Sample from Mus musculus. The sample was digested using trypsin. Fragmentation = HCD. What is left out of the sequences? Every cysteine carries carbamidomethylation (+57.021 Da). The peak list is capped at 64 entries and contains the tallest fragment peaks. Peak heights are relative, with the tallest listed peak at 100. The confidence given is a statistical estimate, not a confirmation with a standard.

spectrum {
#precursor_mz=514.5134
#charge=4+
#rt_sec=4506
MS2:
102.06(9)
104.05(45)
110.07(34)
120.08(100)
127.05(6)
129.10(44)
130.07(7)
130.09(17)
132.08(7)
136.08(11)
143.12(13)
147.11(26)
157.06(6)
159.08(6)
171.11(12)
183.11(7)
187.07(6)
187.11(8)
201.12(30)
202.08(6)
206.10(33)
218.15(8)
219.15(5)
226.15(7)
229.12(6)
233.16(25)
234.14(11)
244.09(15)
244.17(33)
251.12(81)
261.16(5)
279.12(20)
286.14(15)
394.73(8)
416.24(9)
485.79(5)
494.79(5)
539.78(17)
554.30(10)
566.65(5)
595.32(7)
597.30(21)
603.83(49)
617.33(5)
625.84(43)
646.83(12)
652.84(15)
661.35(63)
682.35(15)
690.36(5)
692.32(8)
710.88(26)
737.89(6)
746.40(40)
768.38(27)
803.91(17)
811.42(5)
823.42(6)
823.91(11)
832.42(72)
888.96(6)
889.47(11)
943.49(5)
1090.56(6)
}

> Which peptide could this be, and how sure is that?
MFLGDAVDVFEARRTEAK, firm

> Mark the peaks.
147.11 [y1]; 218.15 [y2]; 416.24 [y7 2+]; 554.30 [y9 2+]; 603.83 [y10 2+]; 661.35 [y11 2+]; 710.88 [y12 2+]; 746.40 [y13 2+]; 803.91 [y14 2+]; 832.42 [y15 2+]; 888.96 [y16 2+]; 279.12 [b2]; 129.10 [y1-H2O]; 130.09 [y1-NH3]; 201.12 [y2-NH3]; 943.49 [y8-NH3]; 1090.56 [y9-NH3]; 595.32 [y10-NH3 2+]; 652.84 [y11-NH3 2+]; 737.89 [y13-NH3 2+]; 823.42 [y15-H2O 2+]; 823.91 [y15-NH3 2+]; 251.12 [a2]; 143.12 [int(LG-CO)]; 159.08 [int(DA-CO)]; 171.11 [int(LG)]; 187.07 [int(DA)]; 233.16 [int(FL-CO)]; 244.09 [int(GDA)]; 261.16 [int(FL)]; 286.14 [int(LGD)]; 102.06 [Imm-E]; 104.05 [Imm-M]; 120.08 [Imm-F]; 889.47 [y16 2+ isotope]